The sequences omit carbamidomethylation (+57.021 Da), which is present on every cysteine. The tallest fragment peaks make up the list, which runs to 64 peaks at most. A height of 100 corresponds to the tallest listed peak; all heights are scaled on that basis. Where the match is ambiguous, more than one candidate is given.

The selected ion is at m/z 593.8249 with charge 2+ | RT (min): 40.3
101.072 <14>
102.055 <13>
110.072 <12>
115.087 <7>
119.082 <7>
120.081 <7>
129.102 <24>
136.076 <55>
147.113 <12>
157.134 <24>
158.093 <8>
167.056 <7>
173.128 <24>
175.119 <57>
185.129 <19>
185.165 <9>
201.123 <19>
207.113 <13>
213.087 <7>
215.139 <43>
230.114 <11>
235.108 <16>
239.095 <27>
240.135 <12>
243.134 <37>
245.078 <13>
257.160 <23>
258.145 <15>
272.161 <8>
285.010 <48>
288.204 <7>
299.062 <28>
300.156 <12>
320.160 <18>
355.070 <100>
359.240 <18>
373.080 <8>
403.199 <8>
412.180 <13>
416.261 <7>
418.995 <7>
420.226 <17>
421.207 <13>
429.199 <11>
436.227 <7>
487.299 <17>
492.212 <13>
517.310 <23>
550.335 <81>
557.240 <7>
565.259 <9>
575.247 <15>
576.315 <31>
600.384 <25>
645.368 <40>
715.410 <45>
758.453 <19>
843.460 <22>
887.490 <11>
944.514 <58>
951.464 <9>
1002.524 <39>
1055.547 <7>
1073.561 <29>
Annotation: 175.119 y1, 288.204 y2, 359.240 y3, 487.299 y4, 600.384 y5, 715.410 y6, 843.460 y7, 944.514 y8, 1073.561 y9, 243.134 b2, 158.093 y1-NH3, 1055.547 y9-H2O, 215.139 a2, 101.072 imm Q, 102.055 imm E
Assignment: IETQDIQALR
Conf.: secure, 99%
Molecular formula: C50H87N15O18
Precursor mass error: -0.1 ppm
Intensity explained: 29%
Bonds covered: 9 of 9
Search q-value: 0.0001
Precursor neutral mass: 1185.635 Da

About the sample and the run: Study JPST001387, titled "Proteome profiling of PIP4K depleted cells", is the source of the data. The analysed material came from Homo sapiens. Experimental condition: strain: U2OS; material: cells. Proteins were proteolysed with trypsin. Run on Q Exactive.